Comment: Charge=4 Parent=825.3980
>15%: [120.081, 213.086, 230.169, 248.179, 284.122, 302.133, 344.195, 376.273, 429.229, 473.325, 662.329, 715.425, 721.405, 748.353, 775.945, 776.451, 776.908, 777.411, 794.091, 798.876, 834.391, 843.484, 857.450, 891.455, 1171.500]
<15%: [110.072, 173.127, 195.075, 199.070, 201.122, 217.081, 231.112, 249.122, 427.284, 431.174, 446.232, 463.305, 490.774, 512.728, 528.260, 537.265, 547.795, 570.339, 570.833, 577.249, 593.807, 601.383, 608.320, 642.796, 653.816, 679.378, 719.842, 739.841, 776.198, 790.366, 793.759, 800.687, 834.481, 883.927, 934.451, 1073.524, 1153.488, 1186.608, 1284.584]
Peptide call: [Acetyl]-TSAES[Phospho]K[TMT6plex]SELFTVATGDGGDNHQNQPK[TMT6plex] 90%; or [Acetyl]-TSAESK[TMT6plex]S[Phospho]ELFTVATGDGGDNHQNQPK[TMT6plex] 5%
Localization is not certain.
Formula: C130[13C]8H219N36[15N]2O53P
Theoretical neutral mass: 3297.5556 Da
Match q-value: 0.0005
Protein's organism: Danio rerio
Order not shown by the fragments: T1-A3, S5-E8, G17-D19
Peak labels (best match): 110.072 [imm(H)], 120.081 [imm(F)], 173.127 [internal TV-CO], 199.070 [internal SE-H2O], 201.122 [internal TV], 213.086 [b2-H2O+], 217.081 [internal SE], 230.169 [tag ion], 231.112 [internal FT-H2O], 249.122 [internal FT], 284.122 [b3-H2O+], 302.133 [b3+], 376.273 [y1+], 429.229 [b6-H3PO4++], 431.174 [b4+], 473.325 [y2+], 490.774 [y6++], 512.728 [b7-H2O++], 537.265 [b8-H3PO4++], 547.795 [y7++], 577.249 [b8-H2O++], 593.807 [b9-H3PO4++], 601.383 [y3+], 642.796 [b9++], 653.816 [y10-NH3++], 662.329 [y10++], 715.425 [y4+], 719.842 [y11++], 739.841 [y12-NH3++], 748.353 [y12++], 790.366 [y13-NH3++], 798.876 [y13++], 834.391 [y14++], 843.484 [y5+], 857.450 [b6-H3PO4+], 883.927 [y15++], 934.451 [y16++], 1073.524 [b8-H3PO4+], 1153.488 [b8-H2O+], 1171.500 [b8+], 1186.608 [b9-H3PO4+], 1284.584 [b9+]

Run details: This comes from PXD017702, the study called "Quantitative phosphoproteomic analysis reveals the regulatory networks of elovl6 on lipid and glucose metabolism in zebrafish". The biological source of the sample is Danio rerio. Conditions of this sample: material: liver; extract: IMAC phosphopeptide enrichment; tmt mix: wild type and elovl6 knockout livers. Protein cleavage by trypsin. Fragmentation was carried out by HCD, with Q Exactive Plus as the instrument.